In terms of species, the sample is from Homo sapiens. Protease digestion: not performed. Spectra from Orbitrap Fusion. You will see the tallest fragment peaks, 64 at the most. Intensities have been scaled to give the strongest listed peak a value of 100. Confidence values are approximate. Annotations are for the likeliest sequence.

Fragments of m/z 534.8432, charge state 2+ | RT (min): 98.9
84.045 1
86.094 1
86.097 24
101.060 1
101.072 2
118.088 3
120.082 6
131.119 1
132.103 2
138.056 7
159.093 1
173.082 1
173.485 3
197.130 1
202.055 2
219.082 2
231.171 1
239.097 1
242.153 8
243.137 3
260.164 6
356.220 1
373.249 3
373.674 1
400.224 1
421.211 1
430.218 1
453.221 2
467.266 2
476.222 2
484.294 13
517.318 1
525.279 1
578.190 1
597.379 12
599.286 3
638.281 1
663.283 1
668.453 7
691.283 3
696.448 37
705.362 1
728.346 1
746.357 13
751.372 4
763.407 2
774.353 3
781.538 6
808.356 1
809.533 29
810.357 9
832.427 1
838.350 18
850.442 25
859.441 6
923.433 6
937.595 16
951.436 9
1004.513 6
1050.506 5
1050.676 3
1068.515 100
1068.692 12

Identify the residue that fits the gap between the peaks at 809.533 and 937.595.
For a gap of 128.062, the match is glutamine (Q), with residue mass 128.059.

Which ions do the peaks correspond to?
y1 +L = 132.103, y2 +Q = 260.164, y3 +L = 373.249, b4 = 484.294, b5 +L = 597.379, b6 +V = 696.448, b7 +L = 809.533, b8 +Q = 937.595, y2-H2O = 242.153, y2-NH3 = 243.137, y3-NH3 = 356.220, b4-NH3 = 467.266, a6 = 668.453, a7 = 781.538, prec = 1068.692, imm Q-NH3 = 84.045, imm L/I = 86.097, imm Q = 101.072

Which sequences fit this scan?
RVLDLVLQL
How sure: high

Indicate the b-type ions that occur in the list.
b4, b5, b6, b7 and b8.

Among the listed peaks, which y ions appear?
y1, y2 and y3.

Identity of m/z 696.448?
That's b6 at m/z 696.448, in other words the first 6 residues (RVLDLV), charge 1+.